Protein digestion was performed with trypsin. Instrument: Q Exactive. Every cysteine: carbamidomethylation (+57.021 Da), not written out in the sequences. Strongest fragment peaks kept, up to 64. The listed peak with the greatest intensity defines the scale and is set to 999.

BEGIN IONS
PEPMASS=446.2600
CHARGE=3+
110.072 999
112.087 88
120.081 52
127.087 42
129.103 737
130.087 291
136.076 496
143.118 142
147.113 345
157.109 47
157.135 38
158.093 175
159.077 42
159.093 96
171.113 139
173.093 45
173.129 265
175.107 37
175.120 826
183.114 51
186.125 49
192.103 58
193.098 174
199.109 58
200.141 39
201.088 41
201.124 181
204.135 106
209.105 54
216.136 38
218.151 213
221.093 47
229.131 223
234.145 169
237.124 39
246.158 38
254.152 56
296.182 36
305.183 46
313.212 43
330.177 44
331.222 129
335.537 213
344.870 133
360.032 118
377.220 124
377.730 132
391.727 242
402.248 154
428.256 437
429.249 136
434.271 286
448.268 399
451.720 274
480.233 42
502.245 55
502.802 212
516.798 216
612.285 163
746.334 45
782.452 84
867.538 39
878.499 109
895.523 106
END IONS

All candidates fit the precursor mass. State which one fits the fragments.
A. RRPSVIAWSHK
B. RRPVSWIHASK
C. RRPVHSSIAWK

It is B, RRPVSWIHASK.

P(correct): 99%
Labelled peaks:
mz,ion
110.072,imm H
112.087,imm R-NH3
129.103,y1-H2O
130.087,y1-NH3
147.113,y1
157.109,b2^2
159.093,imm W
216.136,y2-H2O
234.145,y2
296.182,b2-NH3
305.183,y3
313.212,b2
391.727,b6^2
448.268,b7^2
516.798,b8^2
782.452,b6
867.538,a7
878.499,b7-NH3
895.523,b7